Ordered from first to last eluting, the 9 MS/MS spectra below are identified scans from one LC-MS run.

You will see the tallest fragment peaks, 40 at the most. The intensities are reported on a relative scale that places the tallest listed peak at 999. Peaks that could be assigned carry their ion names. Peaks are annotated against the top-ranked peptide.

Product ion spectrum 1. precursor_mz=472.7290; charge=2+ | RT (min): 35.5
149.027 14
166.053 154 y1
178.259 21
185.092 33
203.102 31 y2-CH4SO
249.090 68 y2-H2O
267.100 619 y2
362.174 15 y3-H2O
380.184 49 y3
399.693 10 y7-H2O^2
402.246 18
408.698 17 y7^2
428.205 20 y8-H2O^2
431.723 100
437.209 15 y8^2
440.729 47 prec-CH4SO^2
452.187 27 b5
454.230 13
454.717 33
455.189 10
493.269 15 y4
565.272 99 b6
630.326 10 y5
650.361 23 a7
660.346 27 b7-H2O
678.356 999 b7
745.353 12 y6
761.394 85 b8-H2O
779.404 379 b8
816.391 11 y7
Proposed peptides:
1. AGADHIITM(ox) - 0.99
Stretches of unproven order: none

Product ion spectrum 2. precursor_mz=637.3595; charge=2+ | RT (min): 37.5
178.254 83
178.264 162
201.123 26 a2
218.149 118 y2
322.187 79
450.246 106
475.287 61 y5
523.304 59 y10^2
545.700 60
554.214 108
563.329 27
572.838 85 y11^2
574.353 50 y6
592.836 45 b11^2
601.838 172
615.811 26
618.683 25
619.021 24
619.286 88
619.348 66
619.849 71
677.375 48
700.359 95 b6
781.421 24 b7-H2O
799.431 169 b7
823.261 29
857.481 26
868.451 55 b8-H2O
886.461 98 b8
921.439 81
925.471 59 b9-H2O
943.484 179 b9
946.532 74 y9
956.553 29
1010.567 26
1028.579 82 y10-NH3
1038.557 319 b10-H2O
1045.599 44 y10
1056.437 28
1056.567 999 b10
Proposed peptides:
1. EVVSREVSGIKA - 0.99
Protein match: Prelamin-A/C (LMNA, P02545) | Stretches of unproven order: S4-E6

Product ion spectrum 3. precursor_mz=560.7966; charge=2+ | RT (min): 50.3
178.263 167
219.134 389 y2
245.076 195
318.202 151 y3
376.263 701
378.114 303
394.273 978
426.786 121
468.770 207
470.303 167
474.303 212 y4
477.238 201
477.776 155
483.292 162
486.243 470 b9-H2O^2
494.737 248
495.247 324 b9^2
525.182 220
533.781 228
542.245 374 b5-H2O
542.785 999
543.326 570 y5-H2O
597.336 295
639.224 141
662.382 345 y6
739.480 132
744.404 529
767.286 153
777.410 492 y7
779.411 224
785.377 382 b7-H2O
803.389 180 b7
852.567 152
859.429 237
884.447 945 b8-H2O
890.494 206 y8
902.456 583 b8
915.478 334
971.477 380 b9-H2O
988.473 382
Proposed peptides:
1. ETIDTSRVSL - 0.99
Protein match: ADP-dependent glucokinase (ADPGK, Q9BRR6) | Stretches of unproven order: E1-T2, T5-S6

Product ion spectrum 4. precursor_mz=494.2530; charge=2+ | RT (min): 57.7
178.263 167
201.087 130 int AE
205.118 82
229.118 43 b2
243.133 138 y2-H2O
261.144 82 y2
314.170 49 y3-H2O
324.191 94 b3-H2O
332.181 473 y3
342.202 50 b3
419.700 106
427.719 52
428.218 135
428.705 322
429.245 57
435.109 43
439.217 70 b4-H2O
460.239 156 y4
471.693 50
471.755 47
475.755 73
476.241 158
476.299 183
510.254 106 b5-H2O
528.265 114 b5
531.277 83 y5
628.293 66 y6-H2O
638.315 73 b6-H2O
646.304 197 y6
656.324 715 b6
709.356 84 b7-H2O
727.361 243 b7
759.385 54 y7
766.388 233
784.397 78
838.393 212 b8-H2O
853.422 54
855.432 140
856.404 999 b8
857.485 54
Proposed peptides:
1. EVIDAQAEL - 0.99
Protein match: BTB/POZ domain-containing protein 3 (BTBD3, Q9Y2F9) | Stretches of unproven order: E1-V2

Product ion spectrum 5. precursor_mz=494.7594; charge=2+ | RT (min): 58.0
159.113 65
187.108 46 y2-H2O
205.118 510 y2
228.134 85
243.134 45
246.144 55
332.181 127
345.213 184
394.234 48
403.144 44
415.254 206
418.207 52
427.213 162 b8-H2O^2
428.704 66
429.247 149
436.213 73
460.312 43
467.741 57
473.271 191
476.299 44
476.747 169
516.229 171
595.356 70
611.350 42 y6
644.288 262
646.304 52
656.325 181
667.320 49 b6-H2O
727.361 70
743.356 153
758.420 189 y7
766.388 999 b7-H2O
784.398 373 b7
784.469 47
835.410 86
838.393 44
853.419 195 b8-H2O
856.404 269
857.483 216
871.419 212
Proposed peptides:
1. ETFGHLVSV - 0.99
Protein match: Neurotrophin receptor-interacting factor homolog (ZNF274, Q96GC6) | Stretches of unproven order: E1-T2, G4-V7, S8-V9
Probably co-isolated: DASEIQVQV/2 at m/z 494.75, with y2 246.144, y3 345.213, b4 403.144, y4 473.271, b5 516.229, b6 644.288, b7 743.356, b8 871.419

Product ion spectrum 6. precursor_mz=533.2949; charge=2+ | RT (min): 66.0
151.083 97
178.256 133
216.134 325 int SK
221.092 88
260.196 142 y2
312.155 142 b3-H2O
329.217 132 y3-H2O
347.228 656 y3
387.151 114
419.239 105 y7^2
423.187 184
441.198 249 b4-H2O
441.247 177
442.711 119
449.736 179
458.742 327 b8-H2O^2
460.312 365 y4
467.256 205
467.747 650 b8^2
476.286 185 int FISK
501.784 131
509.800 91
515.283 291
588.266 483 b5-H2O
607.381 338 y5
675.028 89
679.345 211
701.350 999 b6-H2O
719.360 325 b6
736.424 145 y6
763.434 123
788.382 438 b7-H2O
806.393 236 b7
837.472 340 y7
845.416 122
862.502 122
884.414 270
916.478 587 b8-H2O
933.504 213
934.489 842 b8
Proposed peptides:
1. EVTEFISKL - 0.99
Protein match: Zinc finger CCHC domain-containing protein 14 (ZCCHC14, Q8WYQ9) | Stretches of unproven order: E1-V2

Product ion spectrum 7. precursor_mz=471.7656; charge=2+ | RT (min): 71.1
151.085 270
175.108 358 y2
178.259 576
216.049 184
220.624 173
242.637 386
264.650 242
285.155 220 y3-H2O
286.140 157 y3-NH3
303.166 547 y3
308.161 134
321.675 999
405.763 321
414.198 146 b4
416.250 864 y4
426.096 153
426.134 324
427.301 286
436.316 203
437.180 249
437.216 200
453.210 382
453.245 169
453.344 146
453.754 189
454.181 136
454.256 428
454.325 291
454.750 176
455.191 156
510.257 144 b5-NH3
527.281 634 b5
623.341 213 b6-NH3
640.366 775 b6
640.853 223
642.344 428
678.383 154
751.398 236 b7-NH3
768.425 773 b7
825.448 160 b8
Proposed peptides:
1. EVANLLQGV - 0.99
Protein match: Vacuolar protein sorting-associated protein 53 homolog (VPS53, Q5VIR6) | Stretches of unproven order: E1-N4

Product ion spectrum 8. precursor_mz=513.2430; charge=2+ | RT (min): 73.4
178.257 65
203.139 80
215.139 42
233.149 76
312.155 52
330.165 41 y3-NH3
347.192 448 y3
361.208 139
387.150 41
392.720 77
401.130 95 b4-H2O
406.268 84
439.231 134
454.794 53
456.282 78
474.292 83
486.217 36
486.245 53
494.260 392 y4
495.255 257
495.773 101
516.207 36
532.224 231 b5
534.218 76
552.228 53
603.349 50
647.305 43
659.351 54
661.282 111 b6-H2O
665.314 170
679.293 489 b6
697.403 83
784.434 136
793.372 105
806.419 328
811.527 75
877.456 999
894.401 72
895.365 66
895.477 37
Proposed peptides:
1. ESSDLFTNL - 0.90
Protein match: Zinc finger protein 330 (ZNF330, Q9Y3S2) | Stretches of unproven order: E1-L5, T7-L9

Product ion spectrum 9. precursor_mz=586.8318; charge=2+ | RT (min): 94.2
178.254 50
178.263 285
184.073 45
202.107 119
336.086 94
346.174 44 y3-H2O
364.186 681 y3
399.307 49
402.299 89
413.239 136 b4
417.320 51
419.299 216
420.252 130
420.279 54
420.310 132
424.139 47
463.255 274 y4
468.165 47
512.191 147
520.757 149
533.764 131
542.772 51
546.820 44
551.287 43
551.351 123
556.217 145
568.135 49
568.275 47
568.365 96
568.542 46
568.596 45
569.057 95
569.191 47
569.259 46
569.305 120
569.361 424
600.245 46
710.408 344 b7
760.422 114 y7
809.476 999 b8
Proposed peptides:
1. LALDPSLVPTF - 0.90
Protein match: DNA damage-inducible transcript 4 protein (DDIT4, Q9NX09) | Stretches of unproven order: L1-D4, P5-L7, P9-F11

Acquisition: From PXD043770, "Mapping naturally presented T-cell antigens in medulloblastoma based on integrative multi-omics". Species: Homo sapiens. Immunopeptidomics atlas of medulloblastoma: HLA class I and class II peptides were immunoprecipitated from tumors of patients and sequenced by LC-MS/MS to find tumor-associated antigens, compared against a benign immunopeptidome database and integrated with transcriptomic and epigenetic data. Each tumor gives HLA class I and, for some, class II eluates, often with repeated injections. Conditions of this sample: material: brain tumor tissue; clinical group: medulloblastoma; extract: HLA class I immunoprecipitation (W6/32). The analysis was done without digesting the sample with a protease. Mass spectrometer Orbitrap Fusion Lumos, fragmentation CID.